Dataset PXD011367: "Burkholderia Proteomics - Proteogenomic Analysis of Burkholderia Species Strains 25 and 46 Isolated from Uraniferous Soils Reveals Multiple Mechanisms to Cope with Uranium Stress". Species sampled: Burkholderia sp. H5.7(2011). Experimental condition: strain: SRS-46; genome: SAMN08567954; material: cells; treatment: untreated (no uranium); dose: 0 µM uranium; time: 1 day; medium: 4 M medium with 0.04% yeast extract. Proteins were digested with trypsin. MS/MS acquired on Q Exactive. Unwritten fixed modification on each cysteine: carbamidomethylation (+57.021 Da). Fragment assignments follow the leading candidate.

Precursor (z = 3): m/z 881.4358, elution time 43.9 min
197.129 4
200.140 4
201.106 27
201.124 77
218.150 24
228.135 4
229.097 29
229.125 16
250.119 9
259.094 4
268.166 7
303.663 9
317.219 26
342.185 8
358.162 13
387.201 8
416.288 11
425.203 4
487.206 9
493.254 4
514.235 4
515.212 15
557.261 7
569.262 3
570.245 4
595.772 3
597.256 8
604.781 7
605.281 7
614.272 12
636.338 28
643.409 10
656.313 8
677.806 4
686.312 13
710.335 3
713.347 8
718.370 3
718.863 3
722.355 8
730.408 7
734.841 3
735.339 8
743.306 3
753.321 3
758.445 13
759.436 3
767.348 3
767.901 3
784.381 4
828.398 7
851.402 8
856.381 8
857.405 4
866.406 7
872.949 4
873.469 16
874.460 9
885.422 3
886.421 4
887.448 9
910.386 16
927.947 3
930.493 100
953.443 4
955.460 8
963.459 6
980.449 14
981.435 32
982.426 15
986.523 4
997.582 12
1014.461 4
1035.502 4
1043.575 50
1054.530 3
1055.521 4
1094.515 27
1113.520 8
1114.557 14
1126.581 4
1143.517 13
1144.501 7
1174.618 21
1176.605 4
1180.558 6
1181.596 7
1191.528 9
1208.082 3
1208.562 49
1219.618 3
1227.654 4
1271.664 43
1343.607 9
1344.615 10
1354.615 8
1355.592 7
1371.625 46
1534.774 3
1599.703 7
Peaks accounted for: 218.150 y2 +AK | 317.219 y3 +V | 416.288 y4 +V | 643.409 y6 +NL | 758.445 y7 +D | 873.469 y8 +D | 930.493 y9 +G | 1043.575 y10 +I | 1174.618 y11 +M | 1271.664 y12 +P | 636.338 y12²⁺ | 358.162 b3 +DIE | 487.206 b4 +E | 910.386 b8 | 981.435 b9 +A | 1094.515 b10 +I | 1208.562 b11 +N | 604.781 b11²⁺ | 1371.625 b12 +Y | 686.312 b12²⁺ | 734.841 b13²⁺ +P | 1599.703 b14 +M | 885.422 b16²⁺ +IG | 200.140 y2-H2O | 570.245 b5-H2O | 1191.528 b11-NH3 | 595.772 b11-H2O²⁺ | 1354.615 b12-NH3 | 677.806 b12-NH3²⁺ | 201.124 a2 | 1180.558 a11 | 228.135 int. IN | 259.094 int. EE | 342.185 int. PMI | 514.235 int. PMIGD | 605.281 b11²⁺+i
Peptide call: DIEETQGHAINYPMIGDDNLVVAK
Confidence: 0.99
Error: +6.1 ppm
Backbone bonds with an ion: 16 of 23
Residues whose order the peaks leave open: D1-E3, T5-H8, N19-L20, A23-K24